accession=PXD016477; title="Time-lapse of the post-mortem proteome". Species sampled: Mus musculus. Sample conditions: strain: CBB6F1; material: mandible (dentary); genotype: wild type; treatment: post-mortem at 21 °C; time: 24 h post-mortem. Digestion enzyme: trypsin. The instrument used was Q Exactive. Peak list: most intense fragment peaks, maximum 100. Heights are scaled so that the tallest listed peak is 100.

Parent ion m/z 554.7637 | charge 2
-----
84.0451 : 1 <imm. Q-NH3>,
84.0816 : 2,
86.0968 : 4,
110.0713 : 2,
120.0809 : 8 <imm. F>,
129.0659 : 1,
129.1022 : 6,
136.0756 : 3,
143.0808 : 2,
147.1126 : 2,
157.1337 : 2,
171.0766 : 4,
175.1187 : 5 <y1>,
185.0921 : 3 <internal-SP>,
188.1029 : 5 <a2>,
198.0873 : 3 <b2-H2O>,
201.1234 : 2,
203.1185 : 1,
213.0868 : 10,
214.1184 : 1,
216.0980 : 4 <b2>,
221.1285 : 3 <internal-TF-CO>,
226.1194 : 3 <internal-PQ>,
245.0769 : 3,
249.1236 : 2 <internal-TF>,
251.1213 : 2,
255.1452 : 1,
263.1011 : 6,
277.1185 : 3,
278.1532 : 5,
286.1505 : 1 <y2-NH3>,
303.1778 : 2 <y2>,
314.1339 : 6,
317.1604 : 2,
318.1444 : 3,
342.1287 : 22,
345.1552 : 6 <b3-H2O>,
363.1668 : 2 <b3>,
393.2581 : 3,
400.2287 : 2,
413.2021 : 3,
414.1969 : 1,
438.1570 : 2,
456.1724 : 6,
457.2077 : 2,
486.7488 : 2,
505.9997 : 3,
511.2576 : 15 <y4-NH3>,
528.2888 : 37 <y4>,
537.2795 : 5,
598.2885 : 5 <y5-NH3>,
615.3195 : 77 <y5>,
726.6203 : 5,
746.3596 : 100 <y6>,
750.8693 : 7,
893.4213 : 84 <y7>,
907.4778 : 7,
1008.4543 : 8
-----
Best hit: NTFMSPQQR
Confidence: 99%
Also possible: n/a
Theoretical neutral mass: 1107.5131 Da
Cleavages seen: 6 of 8
Organism: Mus musculus